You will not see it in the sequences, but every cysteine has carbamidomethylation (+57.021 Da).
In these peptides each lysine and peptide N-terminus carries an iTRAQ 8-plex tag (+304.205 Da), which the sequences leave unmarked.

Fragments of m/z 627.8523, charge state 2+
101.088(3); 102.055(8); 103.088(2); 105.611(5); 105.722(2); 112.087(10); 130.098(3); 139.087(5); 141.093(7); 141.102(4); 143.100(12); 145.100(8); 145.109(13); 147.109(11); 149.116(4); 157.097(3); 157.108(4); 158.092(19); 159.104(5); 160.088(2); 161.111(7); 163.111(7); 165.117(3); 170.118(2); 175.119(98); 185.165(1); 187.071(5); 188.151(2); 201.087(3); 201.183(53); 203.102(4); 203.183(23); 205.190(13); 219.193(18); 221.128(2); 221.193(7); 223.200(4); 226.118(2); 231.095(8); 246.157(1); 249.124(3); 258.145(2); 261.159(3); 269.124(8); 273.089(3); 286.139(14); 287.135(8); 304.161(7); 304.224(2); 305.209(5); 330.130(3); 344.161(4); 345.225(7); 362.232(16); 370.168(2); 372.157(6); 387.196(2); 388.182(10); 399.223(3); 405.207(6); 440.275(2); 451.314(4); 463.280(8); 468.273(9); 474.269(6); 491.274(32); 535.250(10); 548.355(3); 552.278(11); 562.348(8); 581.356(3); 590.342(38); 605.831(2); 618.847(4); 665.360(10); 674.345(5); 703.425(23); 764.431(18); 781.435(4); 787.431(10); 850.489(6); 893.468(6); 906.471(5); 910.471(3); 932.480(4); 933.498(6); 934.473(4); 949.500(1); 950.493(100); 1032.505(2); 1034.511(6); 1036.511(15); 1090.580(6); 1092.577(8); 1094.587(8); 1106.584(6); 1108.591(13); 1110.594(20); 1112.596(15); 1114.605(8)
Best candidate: GEVIFTER
Posterior probability: 99%
Modified residues: only the fixed ones; Chemical formula: C49[13C]7H91N14[15N]O17; Theoretical neutral mass: 1253.6923 Da; Bond coverage: 7 of 7; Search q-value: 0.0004; Protein: Uncharacterized protein (MAE_25210, B0JHJ1); Protein positions: 164-171; Taxon: Microcystis aeruginosa; Neutral mass: 1253.690 Da; Residues the ladder does not order: none
Identified fragments: 102.06 E immonium; 112.09 R-NH3 immonium; 157.11 y1-H2O; 158.09 y1-NH3; 175.12 y1; 287.14 y2-NH3; 304.16 y2; 305.21 cleaved tag; 362.23 b1; 387.20 y3-H2O; 388.18 y3-NH3; 405.21 y3; 463.28 a2; 491.27 b2; 535.25 y4-NH3; 552.28 y4; 562.35 a3; 590.34 b3; 618.85 prec-H2O 2+; 665.36 y5; 703.43 b4; 764.43 y6; 850.49 b5; 893.47 y7

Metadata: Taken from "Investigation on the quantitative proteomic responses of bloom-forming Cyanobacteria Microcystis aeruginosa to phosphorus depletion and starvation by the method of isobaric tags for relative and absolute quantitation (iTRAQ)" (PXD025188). The sample comes from Microcystis aeruginosa. Sample details: strain: FACHB-905; material: cells; medium: BG-11 with varied phosphorus; time: 7 days; mixed conditions: phosphorus 5.4 mg/L (2 replicates), 0.054 mg/L (3 replicates), 0 mg/L (3 replicates); fraction: SCX fraction 5. Proteolytic enzyme: trypsin. Acquisition details: instrument Q Exactive HF, fragmentation HCD.